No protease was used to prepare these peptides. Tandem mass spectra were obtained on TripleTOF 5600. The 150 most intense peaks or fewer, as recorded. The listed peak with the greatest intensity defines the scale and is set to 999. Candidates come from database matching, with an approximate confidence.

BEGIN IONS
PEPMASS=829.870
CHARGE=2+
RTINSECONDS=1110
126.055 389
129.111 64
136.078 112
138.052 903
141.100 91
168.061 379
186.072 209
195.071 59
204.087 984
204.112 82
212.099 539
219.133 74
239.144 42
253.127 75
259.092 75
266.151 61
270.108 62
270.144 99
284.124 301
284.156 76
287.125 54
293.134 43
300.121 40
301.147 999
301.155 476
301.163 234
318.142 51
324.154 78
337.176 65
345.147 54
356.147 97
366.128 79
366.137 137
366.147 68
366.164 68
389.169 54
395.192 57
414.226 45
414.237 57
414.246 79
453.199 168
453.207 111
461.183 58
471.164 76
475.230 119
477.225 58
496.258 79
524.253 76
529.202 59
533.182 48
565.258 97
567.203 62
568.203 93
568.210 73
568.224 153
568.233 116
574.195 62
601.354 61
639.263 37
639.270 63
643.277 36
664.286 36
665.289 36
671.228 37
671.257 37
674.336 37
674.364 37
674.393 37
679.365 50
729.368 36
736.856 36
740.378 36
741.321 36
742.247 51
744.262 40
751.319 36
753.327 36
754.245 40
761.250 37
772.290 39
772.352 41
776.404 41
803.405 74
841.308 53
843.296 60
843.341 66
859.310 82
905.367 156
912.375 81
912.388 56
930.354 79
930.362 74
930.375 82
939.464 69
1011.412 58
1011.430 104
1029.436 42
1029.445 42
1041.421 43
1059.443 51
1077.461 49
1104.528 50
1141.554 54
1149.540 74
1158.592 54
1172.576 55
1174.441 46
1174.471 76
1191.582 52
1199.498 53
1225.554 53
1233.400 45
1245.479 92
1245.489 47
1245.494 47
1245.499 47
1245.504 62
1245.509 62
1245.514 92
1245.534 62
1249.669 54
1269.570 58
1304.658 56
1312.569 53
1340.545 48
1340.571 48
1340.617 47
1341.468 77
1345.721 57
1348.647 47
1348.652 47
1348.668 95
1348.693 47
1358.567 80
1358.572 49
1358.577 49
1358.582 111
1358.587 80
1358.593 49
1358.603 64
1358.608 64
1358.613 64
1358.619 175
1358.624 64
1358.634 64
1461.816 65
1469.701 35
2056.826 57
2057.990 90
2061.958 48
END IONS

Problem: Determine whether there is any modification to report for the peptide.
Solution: No, nothing to report.

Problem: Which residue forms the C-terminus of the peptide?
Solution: A, alanine.

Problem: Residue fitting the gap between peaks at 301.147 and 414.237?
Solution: The gap equals 113.090 and corresponds to leucine or isoleucine (L/I), which has a residue mass of 113.084.

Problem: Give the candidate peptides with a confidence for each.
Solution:
1) APPEEDCTSVTDLPNA - high, 99%

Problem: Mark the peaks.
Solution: 141.10 is a2; 266.15 is b3; 284.12 is y3-NH3; 301.15 is y3; 395.19 is b4; 414.24 is y4; 524.25 is b5; 639.27 is b6; 729.37 is y7; 843.34 is b8; 912.38 is b9-H2O; 930.35 is b9; 1011.41 is b10-H2O; 1029.44 is b10; 1245.50 is b12; 1340.57 is b13-H2O; 1358.58 is b13

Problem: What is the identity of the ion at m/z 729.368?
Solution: The peak at m/z 729.368 is assigned to y7, which represents the last 7 residues (VTDLPNA), charge 1+.

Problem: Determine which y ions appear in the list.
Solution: y3, y4 and y7.

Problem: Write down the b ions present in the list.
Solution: b3, b4, b5, b6, b8, b9, b10, b12 and b13.

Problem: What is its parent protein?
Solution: CD44 antigen (CD44, P16070), residues 123 to 138.